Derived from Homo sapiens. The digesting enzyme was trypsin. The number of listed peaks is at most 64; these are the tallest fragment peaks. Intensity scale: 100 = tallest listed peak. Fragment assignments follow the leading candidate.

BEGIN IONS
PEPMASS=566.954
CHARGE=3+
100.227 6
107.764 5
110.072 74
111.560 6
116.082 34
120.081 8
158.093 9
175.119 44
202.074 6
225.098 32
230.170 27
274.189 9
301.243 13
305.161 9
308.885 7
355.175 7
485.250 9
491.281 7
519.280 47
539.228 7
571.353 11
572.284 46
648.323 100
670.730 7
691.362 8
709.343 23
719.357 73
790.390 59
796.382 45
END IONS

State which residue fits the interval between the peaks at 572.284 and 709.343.
Taking the difference yields 137.059, in agreement with histidine (H), residue mass 137.059.

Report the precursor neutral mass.
Using (m/z − 1.00728) × 3, the mass is 1697.840 Da.

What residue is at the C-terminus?
Residue: arginine (R).

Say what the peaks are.
- y1 +R, 175.119
- y3 +YF, 485.250
- y4 +S, 572.284
- y5 +H, 709.343
- y5²⁺, 355.175
- y6 +S, 796.382
- b3 +[+229.1629]-MSA, 519.280
- b4 +E, 648.323
- b5 +A, 719.357
- b6 +A, 790.390
- y1-NH3, 158.093
- y2-NH3, 305.161
- a3, 491.281
- a5, 691.362
- int. SH, 225.098
- imm H, 110.072
- imm F, 120.081
- whole tag, 230.170

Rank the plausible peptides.
[+229.1629]-MSAEAALSHSYFR
Confidence in the match: near certain

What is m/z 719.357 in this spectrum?
Peak m/z 719.357 -> b5: the first 5 residues (MSAEA), charge 1+.

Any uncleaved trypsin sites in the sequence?
No missed sites.

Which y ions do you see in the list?
y1, y3, y4, y5 and y6.